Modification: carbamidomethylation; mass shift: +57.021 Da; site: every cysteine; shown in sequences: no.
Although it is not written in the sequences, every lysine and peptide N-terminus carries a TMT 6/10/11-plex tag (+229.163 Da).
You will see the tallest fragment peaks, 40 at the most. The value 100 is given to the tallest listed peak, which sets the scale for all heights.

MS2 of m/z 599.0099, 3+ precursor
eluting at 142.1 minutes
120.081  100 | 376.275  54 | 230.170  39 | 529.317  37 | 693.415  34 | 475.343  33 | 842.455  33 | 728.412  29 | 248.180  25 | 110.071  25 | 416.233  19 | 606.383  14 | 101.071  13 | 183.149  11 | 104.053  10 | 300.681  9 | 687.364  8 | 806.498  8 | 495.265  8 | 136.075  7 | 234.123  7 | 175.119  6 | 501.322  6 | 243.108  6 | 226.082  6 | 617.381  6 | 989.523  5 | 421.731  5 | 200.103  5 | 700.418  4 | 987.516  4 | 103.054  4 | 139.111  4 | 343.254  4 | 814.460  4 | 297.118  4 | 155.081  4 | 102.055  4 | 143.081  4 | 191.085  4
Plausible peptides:
- GEIAQNFLSMVK: 0.99
Molecular formula: C75[13C]8H137N17[15N]2O22S
Precursor error: -2.0 ppm
Explained intensity: 75%
Backbone bonds with an ion: 9 of 11
Protein match: URB2 ribosome biogenesis 2 homolog (S. cerevisiae) (Urb2, E9Q7L1)
Residues: 869-880
Protein's organism: Mus musculus
Observed mass: 1794.008 Da
Annotation:
- imm F, 120.081
- y1, 376.275
- cleaved tag, 230.170
- b3, 529.317
- y4, 693.415
- y2, 475.343
- b6, 842.455
- b5, 728.412
- b2, 416.233
- y3, 606.383
- imm Q, 101.071
- imm M, 104.053
- y5, 806.498
- a3, 501.322
- internal QN, 243.108
- b7, 989.523
- internal AQ, 200.103
- a5, 700.418
- a6, 814.460
- imm E, 102.055

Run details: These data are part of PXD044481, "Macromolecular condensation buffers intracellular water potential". Biological source: Mus musculus. Conditions of this sample: material: primary lung fibroblasts; tmt channels: control, hypoosmotic, hyperosmotic, low temperature, high temperature (duplicates) mixed in one run. For digestion, trypsin was used. Acquisition: HCD on Q Exactive.